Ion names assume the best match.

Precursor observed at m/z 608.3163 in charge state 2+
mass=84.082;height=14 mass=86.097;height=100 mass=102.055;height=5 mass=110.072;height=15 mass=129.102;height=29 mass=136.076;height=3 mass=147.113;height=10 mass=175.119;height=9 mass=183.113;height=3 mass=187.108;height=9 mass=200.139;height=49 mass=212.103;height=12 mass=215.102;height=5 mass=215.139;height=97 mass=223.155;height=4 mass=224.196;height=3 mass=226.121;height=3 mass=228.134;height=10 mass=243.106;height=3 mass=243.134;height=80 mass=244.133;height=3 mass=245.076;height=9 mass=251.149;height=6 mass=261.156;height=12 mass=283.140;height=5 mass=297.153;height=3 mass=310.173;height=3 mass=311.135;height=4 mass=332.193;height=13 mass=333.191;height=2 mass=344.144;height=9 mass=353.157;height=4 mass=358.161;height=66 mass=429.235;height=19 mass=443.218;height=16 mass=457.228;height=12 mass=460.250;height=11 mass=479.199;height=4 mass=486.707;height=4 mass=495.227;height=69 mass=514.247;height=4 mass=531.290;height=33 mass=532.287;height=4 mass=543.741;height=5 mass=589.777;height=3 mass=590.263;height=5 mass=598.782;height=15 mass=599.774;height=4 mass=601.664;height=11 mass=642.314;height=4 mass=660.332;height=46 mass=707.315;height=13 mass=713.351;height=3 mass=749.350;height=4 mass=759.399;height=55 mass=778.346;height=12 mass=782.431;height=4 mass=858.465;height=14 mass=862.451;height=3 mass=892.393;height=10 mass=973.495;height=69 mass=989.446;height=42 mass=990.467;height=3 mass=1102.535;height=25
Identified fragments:
* 147.113 = y1 +K
* 261.156 = y2 +N
* 332.193 = y3 +A
* 460.250 = y4 +Q
* 531.290 = y5 +A
* 660.332 = y6 +E
* 759.399 = y7 +V
* 858.465 = y8 +V
* 973.495 = y9 +D
* 1102.535 = y10 +E
* 243.134 = b2 +IE
* 358.161 = b3 +D
* 457.228 = b4 +V
* 129.102 = y1-H2O
* 642.314 = y6-H2O
* 215.139 = a2
* 429.235 = a4
* 187.108 = internal DV-CO
* 215.102 = internal DV
* 245.076 = internal ED
* 344.144 = internal EDV
* 84.082 = imm K-NH3
* 86.097 = imm L/I
* 102.055 = imm E
Potential peptides:
1) IEDVVEAQANK	0.99
Modifications: none
Elemental formula: C51H86N14O20
Precursor mass error: +3.1 ppm
Explained intensity: 66%
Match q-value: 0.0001
Species: Psylliodes chrysocephalus

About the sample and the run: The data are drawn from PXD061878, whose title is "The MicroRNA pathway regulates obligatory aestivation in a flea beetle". Organism: Psylliodes chrysocephalus. Experimental condition: material: whole body, adult females (pool of 4). Digestion: trypsin. Tandem mass spectra were obtained on Q Exactive by means of HCD fragmentation.